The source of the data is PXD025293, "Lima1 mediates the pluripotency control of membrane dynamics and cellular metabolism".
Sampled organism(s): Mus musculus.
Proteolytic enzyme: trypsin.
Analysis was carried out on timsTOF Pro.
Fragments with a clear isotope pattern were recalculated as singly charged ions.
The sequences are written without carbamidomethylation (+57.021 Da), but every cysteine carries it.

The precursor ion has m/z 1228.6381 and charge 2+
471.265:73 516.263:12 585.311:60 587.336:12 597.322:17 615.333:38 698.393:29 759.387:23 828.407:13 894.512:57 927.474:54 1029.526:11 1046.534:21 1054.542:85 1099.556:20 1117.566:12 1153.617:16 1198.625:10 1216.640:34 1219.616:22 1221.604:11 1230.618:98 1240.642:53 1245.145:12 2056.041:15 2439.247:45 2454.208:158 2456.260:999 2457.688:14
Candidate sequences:
- SSILDVGSSVTAVSVCPVLNPAQR	near certain
Modified residues: only the fixed ones
Molecular formula: C104H178N30O36S
Matched intensity: 82%
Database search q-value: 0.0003
Species: Mus musculus
Neutral mass: 2455.262 Da
Residues the ladder does not order: S1-L4, G7-S8, S9-T11, P17-V18, P21-R24
Labelled peaks: {"y(4)": 471.27, "b(5)": 516.26, "y(5)": 585.31, "a(6)": 587.34, "b(6)-H2O": 597.32, "b(6)": 615.33, "y(6)": 698.39, "b(8)": 759.39, "b(9)-H2O": 828.41, "y(8)": 894.51, "b(10)-H2O": 927.47, "b(11)": 1046.53, "y(9)": 1054.54, "b(12)-H2O": 1099.56, "b(12)": 1117.57, "y(10)": 1153.62, "b(13)-H2O": 1198.63, "b(13)": 1216.64, "y(11)": 1240.64, "y(20)": 2056.04, "p": 2456.26}